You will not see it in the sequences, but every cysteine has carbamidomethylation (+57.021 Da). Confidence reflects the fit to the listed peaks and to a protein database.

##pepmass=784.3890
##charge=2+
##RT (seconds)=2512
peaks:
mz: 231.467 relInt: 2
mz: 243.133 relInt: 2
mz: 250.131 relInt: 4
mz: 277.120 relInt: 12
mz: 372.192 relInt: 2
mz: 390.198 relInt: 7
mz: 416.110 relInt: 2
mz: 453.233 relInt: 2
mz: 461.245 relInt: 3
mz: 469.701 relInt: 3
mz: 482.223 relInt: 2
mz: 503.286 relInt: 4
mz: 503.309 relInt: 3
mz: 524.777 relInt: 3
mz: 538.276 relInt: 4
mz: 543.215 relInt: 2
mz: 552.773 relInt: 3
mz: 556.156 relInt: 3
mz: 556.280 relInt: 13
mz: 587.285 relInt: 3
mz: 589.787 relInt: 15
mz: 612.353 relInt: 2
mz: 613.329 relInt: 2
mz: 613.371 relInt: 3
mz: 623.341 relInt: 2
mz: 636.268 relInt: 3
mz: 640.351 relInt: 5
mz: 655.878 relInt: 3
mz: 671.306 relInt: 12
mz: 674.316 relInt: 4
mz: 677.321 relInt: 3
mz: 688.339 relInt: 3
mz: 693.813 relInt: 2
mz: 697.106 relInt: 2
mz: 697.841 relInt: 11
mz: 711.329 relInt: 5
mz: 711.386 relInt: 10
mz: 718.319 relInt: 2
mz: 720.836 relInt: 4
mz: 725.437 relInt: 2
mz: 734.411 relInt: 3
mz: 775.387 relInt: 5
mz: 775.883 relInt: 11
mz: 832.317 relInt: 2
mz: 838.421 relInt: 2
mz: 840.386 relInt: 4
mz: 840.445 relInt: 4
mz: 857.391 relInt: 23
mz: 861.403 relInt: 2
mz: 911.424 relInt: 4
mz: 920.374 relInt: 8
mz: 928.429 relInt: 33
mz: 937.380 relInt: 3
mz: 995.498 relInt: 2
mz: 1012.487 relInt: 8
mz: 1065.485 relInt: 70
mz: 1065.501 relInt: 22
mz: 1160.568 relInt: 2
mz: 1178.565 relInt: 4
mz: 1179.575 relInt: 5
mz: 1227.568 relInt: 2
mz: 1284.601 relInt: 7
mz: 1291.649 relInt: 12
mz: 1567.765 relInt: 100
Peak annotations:
y_5	556.28
y_6	671.31
y_7	857.39
y_8	928.43
y_9	1065.49
y_10	1178.57
y_10^2	589.79
y_11	1291.65
b_2	277.12
b_3	390.20
b_4	503.29
b_5	640.35
b_6	711.39
b_8	1012.49
b_10	1227.57
b_11	1284.60
b_12^2	711.33
y_5-H2O	538.28
y_10-H2O	1160.57
b_3-H2O	372.19
a_5	612.35
parent-H2O^2	775.39
parent-NH3^2	775.88
parent	1567.77
y_10 isotope	1179.58
What it could be:
#1 EFIIHAWDSQGHK 99%
Calculated mass: 1566.7579 Da | Error: +3.5 ppm | Explained intensity: 73% | Bond coverage: 10 of 12 | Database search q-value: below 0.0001 | Precursor neutral mass: 1566.763 Da | Order not shown by the fragments: E1-F2, S9-Q10

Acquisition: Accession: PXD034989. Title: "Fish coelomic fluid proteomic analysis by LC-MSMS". The protein sample was treated with trypsin for digestion. Source instrument: timsTOF Pro.